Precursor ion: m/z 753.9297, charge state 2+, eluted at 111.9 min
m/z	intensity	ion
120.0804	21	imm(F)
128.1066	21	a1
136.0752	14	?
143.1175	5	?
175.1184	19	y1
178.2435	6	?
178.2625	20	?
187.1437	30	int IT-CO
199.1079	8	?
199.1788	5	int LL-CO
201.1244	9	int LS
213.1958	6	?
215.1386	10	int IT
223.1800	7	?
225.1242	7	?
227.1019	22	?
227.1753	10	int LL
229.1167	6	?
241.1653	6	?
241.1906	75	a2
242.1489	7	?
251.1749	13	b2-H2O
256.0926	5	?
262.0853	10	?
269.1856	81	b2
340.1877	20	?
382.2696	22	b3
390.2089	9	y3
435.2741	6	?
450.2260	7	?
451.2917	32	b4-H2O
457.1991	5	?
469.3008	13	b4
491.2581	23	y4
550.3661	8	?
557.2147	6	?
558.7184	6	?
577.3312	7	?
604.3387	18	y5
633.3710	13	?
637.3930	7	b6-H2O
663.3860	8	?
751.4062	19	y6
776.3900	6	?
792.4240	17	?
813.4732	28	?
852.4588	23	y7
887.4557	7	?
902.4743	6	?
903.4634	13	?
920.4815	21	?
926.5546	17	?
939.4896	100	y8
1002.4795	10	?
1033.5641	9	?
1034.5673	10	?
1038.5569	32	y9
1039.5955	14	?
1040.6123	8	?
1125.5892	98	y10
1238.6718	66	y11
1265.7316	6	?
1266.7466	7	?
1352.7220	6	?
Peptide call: [Acetyl]-ILLSVSTFITSQR (85%)
Chemical formula: C68H115N17O21 | Calculated monoisotopic mass: 1505.8453 Da | Mass error: -0.3 ppm | Bond coverage: 10 of 12 | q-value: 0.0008

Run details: Sample details: organism: Saccharomyces cerevisiae. Enzymatic digestion was performed using trypsin. Fragmented using HCD.